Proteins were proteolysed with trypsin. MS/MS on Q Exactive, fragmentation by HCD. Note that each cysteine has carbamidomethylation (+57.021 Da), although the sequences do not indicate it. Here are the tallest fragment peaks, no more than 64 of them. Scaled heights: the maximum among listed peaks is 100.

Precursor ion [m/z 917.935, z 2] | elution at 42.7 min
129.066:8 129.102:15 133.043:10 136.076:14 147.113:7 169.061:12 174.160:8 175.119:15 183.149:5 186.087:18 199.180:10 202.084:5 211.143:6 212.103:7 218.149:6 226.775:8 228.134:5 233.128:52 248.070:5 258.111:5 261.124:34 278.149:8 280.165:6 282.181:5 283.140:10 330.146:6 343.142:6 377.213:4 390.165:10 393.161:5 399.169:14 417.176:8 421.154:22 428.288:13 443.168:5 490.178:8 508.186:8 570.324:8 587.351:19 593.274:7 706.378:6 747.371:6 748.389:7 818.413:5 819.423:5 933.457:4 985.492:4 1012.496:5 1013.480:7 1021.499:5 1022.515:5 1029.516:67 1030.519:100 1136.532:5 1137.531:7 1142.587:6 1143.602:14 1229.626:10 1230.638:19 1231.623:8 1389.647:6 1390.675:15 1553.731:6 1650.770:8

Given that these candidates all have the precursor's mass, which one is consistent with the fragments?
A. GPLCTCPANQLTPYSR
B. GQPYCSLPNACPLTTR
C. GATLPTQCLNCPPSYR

Answer: B

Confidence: 99%
Ions assigned: 133.043 [imm C(cam)]; 136.076 [imm Y]; 169.061 [b2-NH3]; 175.119 [y1]; 186.087 [b2]; 283.140 [b3]; 377.213 [y3]; 421.154 [internal-PYC]; 443.168 [internal-PNAC]; 508.186 [internal-PYCS]; 570.324 [y5-NH3]; 587.351 [y5]; 747.371 [y6]; 818.413 [y7]; 819.423 [y7 isotope]; 1012.496 [y9-NH3]; 1029.516 [y9]; 1142.587 [y10]; 1229.626 [y11]; 1389.647 [y12]